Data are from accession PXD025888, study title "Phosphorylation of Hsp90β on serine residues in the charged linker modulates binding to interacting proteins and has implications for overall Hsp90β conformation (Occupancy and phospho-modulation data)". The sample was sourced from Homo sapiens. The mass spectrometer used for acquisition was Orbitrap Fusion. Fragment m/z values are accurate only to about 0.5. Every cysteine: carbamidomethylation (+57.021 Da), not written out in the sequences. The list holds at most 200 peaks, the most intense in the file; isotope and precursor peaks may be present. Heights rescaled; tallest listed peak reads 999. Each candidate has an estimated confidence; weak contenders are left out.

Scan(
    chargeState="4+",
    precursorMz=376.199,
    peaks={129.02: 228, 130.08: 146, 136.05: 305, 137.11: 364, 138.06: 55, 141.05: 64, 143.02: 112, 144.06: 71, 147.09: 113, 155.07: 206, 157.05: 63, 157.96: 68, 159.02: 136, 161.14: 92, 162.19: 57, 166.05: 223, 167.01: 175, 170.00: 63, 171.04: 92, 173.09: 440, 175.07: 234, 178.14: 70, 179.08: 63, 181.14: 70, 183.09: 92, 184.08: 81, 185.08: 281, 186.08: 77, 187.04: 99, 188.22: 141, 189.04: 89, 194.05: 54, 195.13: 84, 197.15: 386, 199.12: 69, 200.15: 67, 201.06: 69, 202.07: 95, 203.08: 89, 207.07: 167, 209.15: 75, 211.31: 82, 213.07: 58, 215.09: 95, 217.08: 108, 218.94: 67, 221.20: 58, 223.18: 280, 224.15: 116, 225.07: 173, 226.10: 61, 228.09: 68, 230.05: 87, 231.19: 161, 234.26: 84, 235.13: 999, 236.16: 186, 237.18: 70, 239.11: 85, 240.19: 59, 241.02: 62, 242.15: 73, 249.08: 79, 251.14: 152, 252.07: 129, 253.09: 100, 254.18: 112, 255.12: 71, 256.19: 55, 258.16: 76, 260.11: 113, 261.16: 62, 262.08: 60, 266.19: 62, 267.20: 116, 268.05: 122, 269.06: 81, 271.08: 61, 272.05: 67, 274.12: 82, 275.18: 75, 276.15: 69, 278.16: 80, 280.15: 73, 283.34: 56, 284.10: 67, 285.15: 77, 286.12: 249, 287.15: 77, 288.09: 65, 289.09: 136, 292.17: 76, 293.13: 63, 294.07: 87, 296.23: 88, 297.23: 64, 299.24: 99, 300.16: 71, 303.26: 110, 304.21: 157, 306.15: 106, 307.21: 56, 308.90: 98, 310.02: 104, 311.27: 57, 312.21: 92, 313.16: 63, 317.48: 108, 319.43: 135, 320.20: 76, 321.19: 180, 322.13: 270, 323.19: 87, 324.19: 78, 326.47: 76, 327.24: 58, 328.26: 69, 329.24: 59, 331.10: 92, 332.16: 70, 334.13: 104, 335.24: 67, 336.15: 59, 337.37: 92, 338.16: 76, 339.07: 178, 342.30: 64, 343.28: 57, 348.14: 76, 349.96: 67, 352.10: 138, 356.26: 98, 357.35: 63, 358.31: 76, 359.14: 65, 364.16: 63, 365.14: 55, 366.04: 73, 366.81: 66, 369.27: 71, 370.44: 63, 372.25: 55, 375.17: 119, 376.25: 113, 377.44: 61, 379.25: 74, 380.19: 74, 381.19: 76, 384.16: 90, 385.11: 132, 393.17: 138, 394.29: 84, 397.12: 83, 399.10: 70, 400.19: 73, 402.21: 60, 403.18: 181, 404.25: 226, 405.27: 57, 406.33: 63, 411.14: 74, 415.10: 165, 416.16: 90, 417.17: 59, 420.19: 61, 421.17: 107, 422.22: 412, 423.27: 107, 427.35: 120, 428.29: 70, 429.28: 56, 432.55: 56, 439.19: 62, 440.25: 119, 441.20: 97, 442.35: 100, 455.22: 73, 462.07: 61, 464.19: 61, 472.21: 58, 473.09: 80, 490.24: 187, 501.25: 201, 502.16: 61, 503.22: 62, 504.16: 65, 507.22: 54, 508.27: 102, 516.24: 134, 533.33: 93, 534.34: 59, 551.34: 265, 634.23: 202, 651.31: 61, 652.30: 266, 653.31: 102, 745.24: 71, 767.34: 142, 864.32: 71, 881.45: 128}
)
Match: PHSVSLNDTETR[Label:13C(6)15N(4)]K[Label:13C(6)15N(2)]
ID confidence: almost certain
Runners-up: none
PTMs: a heavy SILAC label on R12 and a heavy SILAC label on K13
Formula: C49[13C]12H102N14[15N]6O23
Backbone bonds with an ion: 11 of 12
Protein: Vesicle-associated membrane protein-associated protein A (VAPA, Q9P0L0)
Assignments: 137.11 = y1-H2O, 155.07 = y1, 207.07 = a2, 217.08 = b2-H2O, 235.13 = b2, 294.07 = a3, 321.19 = y2, 322.13 = b3, 384.16 = y6²⁺, 403.18 = b4-H2O, 421.17 = b4, 422.22 = y3, 423.27 = y3 iso1, 490.24 = b5-H2O, 508.27 = b5, 551.34 = y4, 652.30 = y5, 653.31 = y5 iso1, 767.34 = y6, 881.45 = y7